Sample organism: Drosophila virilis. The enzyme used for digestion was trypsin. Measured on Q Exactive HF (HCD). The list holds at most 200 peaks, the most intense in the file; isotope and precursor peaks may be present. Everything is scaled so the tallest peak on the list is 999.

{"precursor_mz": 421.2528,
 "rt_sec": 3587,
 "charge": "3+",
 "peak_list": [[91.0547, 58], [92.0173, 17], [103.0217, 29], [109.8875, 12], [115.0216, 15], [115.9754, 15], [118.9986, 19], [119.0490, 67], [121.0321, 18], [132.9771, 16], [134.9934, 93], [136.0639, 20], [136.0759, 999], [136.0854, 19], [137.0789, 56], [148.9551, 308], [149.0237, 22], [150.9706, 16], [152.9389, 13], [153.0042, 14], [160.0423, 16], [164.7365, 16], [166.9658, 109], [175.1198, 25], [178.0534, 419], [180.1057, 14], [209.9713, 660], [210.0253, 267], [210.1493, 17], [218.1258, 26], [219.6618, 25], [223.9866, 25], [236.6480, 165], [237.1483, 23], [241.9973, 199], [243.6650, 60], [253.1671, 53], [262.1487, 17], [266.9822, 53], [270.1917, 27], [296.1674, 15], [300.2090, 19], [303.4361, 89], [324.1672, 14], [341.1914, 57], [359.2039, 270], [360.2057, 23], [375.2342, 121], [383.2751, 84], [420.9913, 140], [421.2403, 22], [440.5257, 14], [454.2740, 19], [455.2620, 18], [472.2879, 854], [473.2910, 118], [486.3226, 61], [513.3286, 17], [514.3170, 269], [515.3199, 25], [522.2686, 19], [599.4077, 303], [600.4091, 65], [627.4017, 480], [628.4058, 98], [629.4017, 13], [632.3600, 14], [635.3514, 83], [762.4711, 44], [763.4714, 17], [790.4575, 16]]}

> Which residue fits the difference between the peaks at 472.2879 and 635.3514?
A difference of 163.0635 is observed; it matches tyrosine (Y), residue mass 163.0633.

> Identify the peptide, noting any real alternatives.
1) IRIMLYPSRI (99%)

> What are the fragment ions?
136.08 = immonium Y, 137.08 = immonium Y 13C, 236.65 = y4++, 237.15 = y4++ 13C, 253.17 = b2-NH3+, 270.19 = b2+, 341.19 = int(PSR), 375.23 = y3+, 383.28 = b3+, 454.27 = y4-H2O+, 455.26 = y4-NH3+, 472.29 = y4+, 473.29 = y4+ 13C, 486.32 = a4+, 514.32 = b4+, 515.32 = b4+ 13C, 599.41 = a5+, 600.41 = a5+ 13C, 627.40 = b5+, 628.41 = b5+ 13C, 635.35 = y5+, 762.47 = a6+, 763.47 = a6+ 13C, 790.46 = b6+

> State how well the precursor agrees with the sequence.
The theoretical m/z is 421.2532, which gives an error of -0.9 ppm.